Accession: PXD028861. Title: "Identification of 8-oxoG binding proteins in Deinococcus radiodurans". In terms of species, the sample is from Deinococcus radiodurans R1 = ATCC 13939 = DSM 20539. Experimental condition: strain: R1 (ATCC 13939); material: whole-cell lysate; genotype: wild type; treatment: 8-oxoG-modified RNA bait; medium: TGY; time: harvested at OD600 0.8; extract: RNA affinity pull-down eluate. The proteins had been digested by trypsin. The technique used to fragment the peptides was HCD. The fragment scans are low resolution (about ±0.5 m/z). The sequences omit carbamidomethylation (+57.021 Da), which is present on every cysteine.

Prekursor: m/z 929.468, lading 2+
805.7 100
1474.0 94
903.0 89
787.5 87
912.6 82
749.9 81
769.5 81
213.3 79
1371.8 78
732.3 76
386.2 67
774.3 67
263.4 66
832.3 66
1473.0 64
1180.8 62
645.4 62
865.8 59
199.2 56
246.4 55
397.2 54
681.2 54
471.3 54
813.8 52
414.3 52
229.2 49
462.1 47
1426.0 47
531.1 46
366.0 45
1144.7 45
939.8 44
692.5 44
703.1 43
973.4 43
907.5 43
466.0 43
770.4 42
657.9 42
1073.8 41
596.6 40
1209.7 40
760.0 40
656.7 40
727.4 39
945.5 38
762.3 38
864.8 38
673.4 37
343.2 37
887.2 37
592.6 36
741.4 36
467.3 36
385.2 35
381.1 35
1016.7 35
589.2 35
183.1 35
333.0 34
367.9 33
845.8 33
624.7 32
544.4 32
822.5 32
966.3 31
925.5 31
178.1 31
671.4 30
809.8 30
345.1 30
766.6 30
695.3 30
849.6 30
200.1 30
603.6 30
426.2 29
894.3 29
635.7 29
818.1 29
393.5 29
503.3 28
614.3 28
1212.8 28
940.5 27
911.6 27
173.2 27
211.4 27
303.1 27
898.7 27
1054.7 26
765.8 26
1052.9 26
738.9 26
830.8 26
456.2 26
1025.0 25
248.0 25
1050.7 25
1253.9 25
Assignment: TFHTGGIAGGGDITMGLPR
Certainty: 99%
Lower-ranked matches: -
Modifications: none; Intensity explained: 15%; Bond coverage: 9 of 18; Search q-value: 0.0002; From protein: DNA-directed RNA polymerase subunit beta' (rpoC, Q9RVW0); Location: 1257-1275; Organism: Deinococcus radiodurans
Ions assigned: y3 (385.2), y7 (787.5), y10 (1016.7), y11 (1073.8), y12 (1144.7), y14++ (657.9), y15 (1371.8), y16 (1473.0), y17++ (805.7), b3 (386.2), b5 (544.4)